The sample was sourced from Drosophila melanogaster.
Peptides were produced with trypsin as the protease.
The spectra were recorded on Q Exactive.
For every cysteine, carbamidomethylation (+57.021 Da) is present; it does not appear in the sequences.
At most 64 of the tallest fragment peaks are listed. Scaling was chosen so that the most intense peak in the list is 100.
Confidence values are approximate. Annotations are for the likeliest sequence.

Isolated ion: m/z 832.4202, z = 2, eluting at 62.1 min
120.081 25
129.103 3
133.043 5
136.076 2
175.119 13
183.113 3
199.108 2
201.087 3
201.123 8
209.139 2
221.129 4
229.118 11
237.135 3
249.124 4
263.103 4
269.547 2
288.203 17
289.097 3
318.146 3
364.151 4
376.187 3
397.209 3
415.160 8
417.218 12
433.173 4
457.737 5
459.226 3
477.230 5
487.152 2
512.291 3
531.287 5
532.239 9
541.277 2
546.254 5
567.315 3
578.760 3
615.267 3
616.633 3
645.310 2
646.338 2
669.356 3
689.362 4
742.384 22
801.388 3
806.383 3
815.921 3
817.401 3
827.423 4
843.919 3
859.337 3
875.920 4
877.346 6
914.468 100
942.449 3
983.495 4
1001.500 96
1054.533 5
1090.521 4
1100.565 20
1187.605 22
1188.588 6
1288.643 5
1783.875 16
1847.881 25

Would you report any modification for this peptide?
No modification to report.

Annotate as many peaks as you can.
120.08 imm F; 175.12 y1; 201.12 a2; 221.13 internal FT-CO; 229.12 b2; 249.12 internal FT; 263.10 internal DF; 288.20 y2; 364.15 internal DFT; 376.19 b3; 457.74 y8^2; 459.23 b4-H2O; 477.23 b4; 531.29 y4; 546.25 b5-H2O; 689.36 y6; 914.47 y8; 983.50 y9-H2O; 1001.50 y9; 1100.57 y10; 1187.61 y11; 1288.64 y12

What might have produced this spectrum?
IDFTSVSPQGTQDIR (99%)

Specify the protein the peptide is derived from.
IP10924p (CG1638, Q4V4C3), residues 180 to 194; the same sequence is also encoded elsewhere (other genes: 1).

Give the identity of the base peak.
Ion y8 is the peak at m/z 914.468: the last 8 residues (PQGTQDIR), charge 1+.

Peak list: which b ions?
b2, b3 and b4.

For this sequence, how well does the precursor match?
The calculated m/z comes out at 832.4179, for an error of +2.7 ppm.